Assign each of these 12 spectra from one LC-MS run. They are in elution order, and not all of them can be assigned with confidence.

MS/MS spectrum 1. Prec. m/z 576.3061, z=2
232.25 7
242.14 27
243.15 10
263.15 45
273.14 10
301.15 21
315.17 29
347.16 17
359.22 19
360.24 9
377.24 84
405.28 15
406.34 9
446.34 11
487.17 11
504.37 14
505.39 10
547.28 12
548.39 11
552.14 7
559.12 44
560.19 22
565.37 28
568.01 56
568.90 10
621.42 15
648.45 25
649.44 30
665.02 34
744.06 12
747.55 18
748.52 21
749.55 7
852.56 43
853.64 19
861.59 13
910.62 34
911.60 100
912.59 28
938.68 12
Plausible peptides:
  LQYVTTVN(+0.98)GR - 0.98
Peak labels:
  232.25 y2 +GR
  347.16 y3 +N(+0.98)
  446.34 y4 +V
  547.28 y5 +T
  648.45 y6 +T
  747.55 y7 +V
  910.62 y8 +Y
  242.14 b2 +LQ
  405.28 b3 +Y
  504.37 b4 +V
  487.17 b4-NH3
  377.24 a3

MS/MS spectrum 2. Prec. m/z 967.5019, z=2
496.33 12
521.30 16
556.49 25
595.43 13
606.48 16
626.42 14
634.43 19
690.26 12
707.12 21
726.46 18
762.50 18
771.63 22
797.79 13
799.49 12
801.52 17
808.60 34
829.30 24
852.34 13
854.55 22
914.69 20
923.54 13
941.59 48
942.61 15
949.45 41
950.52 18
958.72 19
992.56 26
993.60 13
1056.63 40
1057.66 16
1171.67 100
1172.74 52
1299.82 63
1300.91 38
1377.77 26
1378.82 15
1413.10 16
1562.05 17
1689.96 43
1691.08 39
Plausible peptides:
  LYDELKDDSGAAVALQPK at M+1 - 0.99
Peak labels:
  556.49 y5
  726.46 y7 +AV
  854.55 y9 +GA
  941.59 y10 +S
  1056.63 y11 +D
  1171.67 y12 +D
  1299.82 y13 +K
  707.12 y14++ +L
  771.63 y15++ +E
  829.30 y16++ +D
  521.30 b4
  634.43 b5 +L
  762.50 b6 +K
  992.56 b8 +DD
  1377.77 b13
  1689.96 b16 +ALQ
  923.54 y10-H2O
  606.48 a5
  942.61 y10 iso1
  993.60 b8 iso1
  1057.66 y11 iso1
  1172.74 y12 iso1
  1300.91 y13 iso1
  1378.82 b13 iso1
  1691.08 b16 iso1

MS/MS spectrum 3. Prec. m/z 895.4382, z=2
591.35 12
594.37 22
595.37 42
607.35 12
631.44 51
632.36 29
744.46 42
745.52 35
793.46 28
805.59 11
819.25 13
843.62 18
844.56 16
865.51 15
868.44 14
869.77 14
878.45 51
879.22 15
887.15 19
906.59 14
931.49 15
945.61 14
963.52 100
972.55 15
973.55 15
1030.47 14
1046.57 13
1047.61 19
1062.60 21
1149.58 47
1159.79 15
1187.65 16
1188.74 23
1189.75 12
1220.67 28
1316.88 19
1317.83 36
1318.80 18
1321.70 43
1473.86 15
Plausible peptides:
  (+26.02)-QYGVESQEVLNQVDR - 0.40
  other - 0.60
Peak labels:
  631.44 y5
  744.46 y6 +L
  843.62 y7 +V
  972.55 y8 +E
  1187.65 y10 +SQ
  594.37 y10++
  1316.88 y11 +E
  1046.57 b9
  1159.79 b10 +L

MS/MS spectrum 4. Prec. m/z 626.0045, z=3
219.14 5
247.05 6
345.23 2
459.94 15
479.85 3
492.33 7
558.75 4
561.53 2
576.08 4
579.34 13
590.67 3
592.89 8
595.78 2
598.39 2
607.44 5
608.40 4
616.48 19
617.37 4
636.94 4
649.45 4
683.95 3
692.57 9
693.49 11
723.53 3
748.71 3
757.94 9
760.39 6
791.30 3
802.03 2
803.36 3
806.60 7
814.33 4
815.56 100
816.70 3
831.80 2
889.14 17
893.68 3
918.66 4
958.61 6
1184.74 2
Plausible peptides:
  VFDELRPTPELSFAVR - 0.99
Peak labels:
  345.23 y3 +AVR
  492.33 y4 +F
  579.34 y5 +S
  692.57 y6 +L
  918.66 y8 +PE
  459.94 y8++
  558.75 y10++ +PT
  636.94 y11++ +R
  815.56 y14++ +DEL
  889.14 y15++ +F
  760.39 b6
  958.61 b8 +PT
  479.85 b8++
  1184.74 b10 +PE
  592.89 b10++
  649.45 b11++ +L
  802.03 b14++ +SFA
  806.60 y14-H2O++
  683.95 b12-H2O++
  219.14 a2

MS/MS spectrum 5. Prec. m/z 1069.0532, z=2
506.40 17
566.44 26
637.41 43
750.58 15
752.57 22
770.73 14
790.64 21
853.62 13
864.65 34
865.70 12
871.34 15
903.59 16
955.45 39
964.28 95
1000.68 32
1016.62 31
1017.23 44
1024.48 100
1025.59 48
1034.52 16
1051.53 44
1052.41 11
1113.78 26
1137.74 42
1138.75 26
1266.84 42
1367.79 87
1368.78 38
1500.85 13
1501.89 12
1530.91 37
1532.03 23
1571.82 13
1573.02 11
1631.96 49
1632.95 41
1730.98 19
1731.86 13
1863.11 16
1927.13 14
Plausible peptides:
  PLPVVTYTEIC(+57.02)NLAYQGAK - 0.99
Peak labels:
  566.44 y5
  637.41 y6 +A
  750.58 y7 +L
  864.65 y8 +N
  1024.48 y9 +C(+57.02)
  1137.74 y10 +I
  1266.84 y11 +E
  1367.79 y12 +T
  1530.91 y13 +Y
  1631.96 y14 +T
  1730.98 y15 +V
  1927.13 y17 +PV
  964.28 y17++
  506.40 b5
  770.73 b7 +TY
  1000.68 b9 +TE
  1113.78 b10 +I
  1500.85 b13 +C(+57.02)NL
  1571.82 b14 +A
  1863.11 b16 +YQ
  752.57 b7-H2O
  853.62 b8-H2O
  865.70 y8 iso1
  1025.59 y9 iso1
  1138.75 y10 iso1
  1368.78 y12 iso1
  1501.89 b13 iso1
  1532.03 y13 iso1
  1632.95 y14 iso1
  1731.86 y15 iso1

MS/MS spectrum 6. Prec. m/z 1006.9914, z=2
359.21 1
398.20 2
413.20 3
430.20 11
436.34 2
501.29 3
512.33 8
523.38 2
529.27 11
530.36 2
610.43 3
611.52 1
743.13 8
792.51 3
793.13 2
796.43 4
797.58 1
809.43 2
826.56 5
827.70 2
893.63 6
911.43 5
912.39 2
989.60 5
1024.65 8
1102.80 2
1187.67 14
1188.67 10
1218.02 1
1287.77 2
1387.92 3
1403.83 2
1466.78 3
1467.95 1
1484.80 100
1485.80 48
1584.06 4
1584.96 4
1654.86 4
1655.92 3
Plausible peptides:
  NIMAVPTVYLN(+0.98)GESFGSGR - 0.98
Peak labels:
  523.38 y5
  610.43 y6 +S
  796.43 y8 +GE
  911.43 y9 +N(+0.98)
  1024.65 y10 +L
  1187.67 y11 +Y
  1387.92 y13 +TV
  1484.80 y14 +P
  743.13 y14++
  792.51 y15++ +V
  1654.86 y16 +A
  430.20 b4
  529.27 b5 +V
  826.56 b8 +PTV
  989.60 b9 +Y
  1102.80 b10 +L
  1403.83 b13 +N(+0.98)GE
  1466.78 y14-H2O
  413.20 b4-NH3
  512.33 b5-NH3
  809.43 b8-NH3
  501.29 a5
  530.36 b5 iso1
  611.52 y6 iso1
  797.58 y8 iso1
  827.70 b8 iso1
  912.39 y9 iso1
  1188.67 y11 iso1
  1467.95 y14-H2O iso1
  1485.80 y14 iso1
  1655.92 y16 iso1

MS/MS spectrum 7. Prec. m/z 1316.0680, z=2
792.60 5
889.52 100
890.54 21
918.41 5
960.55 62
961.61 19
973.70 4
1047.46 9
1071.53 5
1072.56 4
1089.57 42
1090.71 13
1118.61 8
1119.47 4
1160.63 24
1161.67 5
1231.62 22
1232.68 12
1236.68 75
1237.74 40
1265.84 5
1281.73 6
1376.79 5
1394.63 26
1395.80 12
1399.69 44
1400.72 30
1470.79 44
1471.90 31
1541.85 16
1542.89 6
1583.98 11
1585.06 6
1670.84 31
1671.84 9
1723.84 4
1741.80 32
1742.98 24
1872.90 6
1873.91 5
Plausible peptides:
  IWEEAEC(+57.02)EIAYFEAPEEETER at M+1 - 0.99
Peak labels:
  889.52 y7
  960.55 y8 +A
  1089.57 y9 +E
  1236.68 y10 +F
  1399.69 y11 +Y
  1470.79 y12 +A
  1583.98 y13 +I
  1872.90 y15 +C(+57.02)E
  918.41 b7
  1047.46 b8 +E
  1160.63 b9 +I
  1231.62 b10 +A
  1394.63 b11 +Y
  1541.85 b12 +F
  1670.84 b13 +E
  1741.80 b14 +A
  1071.53 y9-H2O
  1376.79 b11-H2O
  1723.84 b14-H2O
  890.54 y7 iso1
  961.61 y8 iso1
  1090.71 y9 iso1
  1161.67 b9 iso1
  1232.68 b10 iso1
  1237.74 y10 iso1
  1395.80 b11 iso1
  1400.72 y11 iso1
  1471.90 y12 iso1
  1542.89 b12 iso1
  1585.06 y13 iso1
  1671.84 b13 iso1
  1742.98 b14 iso1
  1873.91 y15 iso1

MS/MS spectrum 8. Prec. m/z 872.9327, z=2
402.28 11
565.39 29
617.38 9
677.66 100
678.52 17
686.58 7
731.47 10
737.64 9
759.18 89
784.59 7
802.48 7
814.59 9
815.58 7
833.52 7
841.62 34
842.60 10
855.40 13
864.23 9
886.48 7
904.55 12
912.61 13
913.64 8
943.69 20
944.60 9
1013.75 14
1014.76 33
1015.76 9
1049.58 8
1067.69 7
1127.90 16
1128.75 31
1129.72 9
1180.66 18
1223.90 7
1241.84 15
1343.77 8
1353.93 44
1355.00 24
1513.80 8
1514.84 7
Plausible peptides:
  N(+0.98)GVTMLDTAYIYGIGR - 0.98
Peak labels:
  402.28 y4
  565.39 y5 +Y
  678.52 y6 +I
  841.62 y7 +Y
  912.61 y8 +A
  1013.75 y9 +T
  1128.75 y10 +D
  1241.84 y11 +L
  737.64 y13++ +TM
  617.38 b6
  833.52 b8 +DT
  904.55 b9 +A
  1067.69 b10 +Y
  1180.66 b11 +I
  1343.77 b12 +Y
  1513.80 b14 +GI
  1223.90 y11-H2O
  886.48 b9-H2O
  1049.58 b10-H2O
  864.23 precursor-H2O++
  842.60 y7 iso1
  913.64 y8 iso1
  1129.72 y10 iso1
  1514.84 b14 iso1

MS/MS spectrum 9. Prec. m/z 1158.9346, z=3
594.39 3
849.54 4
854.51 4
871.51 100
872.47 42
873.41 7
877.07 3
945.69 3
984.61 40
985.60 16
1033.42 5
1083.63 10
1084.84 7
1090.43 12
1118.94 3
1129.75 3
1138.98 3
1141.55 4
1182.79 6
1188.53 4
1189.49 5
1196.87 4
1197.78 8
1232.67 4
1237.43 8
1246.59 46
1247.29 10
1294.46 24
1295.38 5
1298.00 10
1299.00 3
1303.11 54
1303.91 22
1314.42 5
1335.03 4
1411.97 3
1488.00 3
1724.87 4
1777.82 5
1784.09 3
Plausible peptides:
  (+57.02)-KLNIPIIGIVDTNC(+57.02)DPDEIDVVIPANDDAIR - 0.25
  other - 0.75
Peak labels:
  871.51 y8
  984.61 y9 +I
  1083.63 y10 +V
  1182.79 y11 +V
  849.54 b7
  1118.94 b10 +GIV
  1335.03 b12 +DT
  1196.87 b21++
  1246.59 b22++ +V
  1303.11 b23++ +I
  854.51 y8-NH3
  1237.43 b22-H2O++
  1294.46 b23-NH3++
  872.47 y8 iso1
  985.60 y9 iso1

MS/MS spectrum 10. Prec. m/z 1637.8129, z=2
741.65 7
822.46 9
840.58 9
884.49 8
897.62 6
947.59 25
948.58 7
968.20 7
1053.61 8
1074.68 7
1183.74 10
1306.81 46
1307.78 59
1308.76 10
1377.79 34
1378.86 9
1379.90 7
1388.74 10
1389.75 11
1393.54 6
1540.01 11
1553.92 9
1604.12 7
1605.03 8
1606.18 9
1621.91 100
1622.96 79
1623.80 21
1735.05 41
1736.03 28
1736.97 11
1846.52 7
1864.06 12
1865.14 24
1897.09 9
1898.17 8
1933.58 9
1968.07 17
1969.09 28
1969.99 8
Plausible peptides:
  EADQVLIASGSEPIELPFAPFDGEWILDSK at M+1 - 0.30
  EADQVLIASGSEPIELPFAPFDGEWIIDSK at M+1 - 0.30
  other - 0.40
Peak labels (best match):
  947.59 y8
  1306.81 y11 +PFD
  1377.79 y12 +A
  1621.91 y14 +PF
  1735.05 y15 +L
  1864.06 y16 +E
  840.58 b8
  1540.01 b15
  1897.09 b18 +LPF
  1968.07 b19 +A
  822.46 b8-H2O
  1053.61 b11-H2O
  1183.74 b12-NH3
  741.65 a7
  948.58 y8 iso1
  1378.86 y12 iso1
  1622.96 y14 iso1
  1736.03 y15 iso1
  1898.17 b18 iso1

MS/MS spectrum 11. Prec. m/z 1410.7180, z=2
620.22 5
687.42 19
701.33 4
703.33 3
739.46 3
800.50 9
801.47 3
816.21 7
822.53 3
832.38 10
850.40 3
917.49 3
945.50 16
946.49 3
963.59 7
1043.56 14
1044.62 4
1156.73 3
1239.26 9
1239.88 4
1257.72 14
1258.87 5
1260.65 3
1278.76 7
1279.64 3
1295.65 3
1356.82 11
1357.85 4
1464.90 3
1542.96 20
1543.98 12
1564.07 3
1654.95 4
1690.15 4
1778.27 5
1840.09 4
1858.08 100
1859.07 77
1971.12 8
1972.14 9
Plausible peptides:
  ETLPDYMIPAFWVTLNELPVTAN(+0.98)GK - 0.90
Peak labels:
  687.42 y7
  800.50 y8 +L
  1043.56 y10 +NE
  1156.73 y11 +L
  1257.72 y12 +T
  1356.82 y13 +V
  1542.96 y14 +W
  1858.08 y17 +PAF
  1971.12 y18 +I
  1239.26 y22++
  850.40 b7
  963.59 b8 +I
  1278.76 b11 +PAF
  1464.90 b12 +W
  1840.09 y17-H2O
  701.33 b6-H2O
  832.38 b7-H2O
  945.50 b8-H2O
  1260.65 b11-H2O
  822.53 a7
  801.47 y8 iso1
  1044.62 y10 iso1
  1258.87 y12 iso1
  1279.64 b11 iso1
  1357.85 y13 iso1
  1543.98 y14 iso1
  1859.07 y17 iso1
  1972.14 y18 iso1

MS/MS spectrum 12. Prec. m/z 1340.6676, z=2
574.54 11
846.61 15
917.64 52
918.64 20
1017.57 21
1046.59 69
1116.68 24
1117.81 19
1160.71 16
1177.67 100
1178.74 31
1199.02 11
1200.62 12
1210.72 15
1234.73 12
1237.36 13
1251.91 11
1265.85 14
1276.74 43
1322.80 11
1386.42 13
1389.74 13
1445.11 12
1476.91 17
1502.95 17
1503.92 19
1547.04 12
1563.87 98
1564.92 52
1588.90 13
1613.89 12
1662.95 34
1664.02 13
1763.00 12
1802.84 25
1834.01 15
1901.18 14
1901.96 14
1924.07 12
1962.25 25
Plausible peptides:
  IELIASENFVSEAVMEAQGSVLTNK at M+1 - 0.90
Peak labels:
  574.54 y5
  846.61 y8 +QGS
  917.64 y9 +A
  1046.59 y10 +E
  1177.67 y11 +M
  1276.74 y12 +V
  1476.91 y14 +EA
  1563.87 y15 +S
  1662.95 y16 +V
  1924.07 y18 +NF
  1017.57 b9
  1116.68 b10 +V
  1502.95 b14
  1763.00 b16 +ME
  1834.01 b17 +A
  1160.71 y11-NH3
  918.64 y9 iso1
  1117.81 b10 iso1
  1178.74 y11 iso1
  1503.92 b14 iso1
  1564.92 y15 iso1
  1664.02 y16 iso1

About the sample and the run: The sample derives from Bacillus subtilis subsp. subtilis str. 168. Sample details: strain: 168 trp+; material: cells; extract: trypsin digest; method: LTQ Orbitrap Elite, CID. Proteins were digested with trypsin. How were the ions fragmented? By CID. The fragment scans are low resolution (about ±0.5 m/z).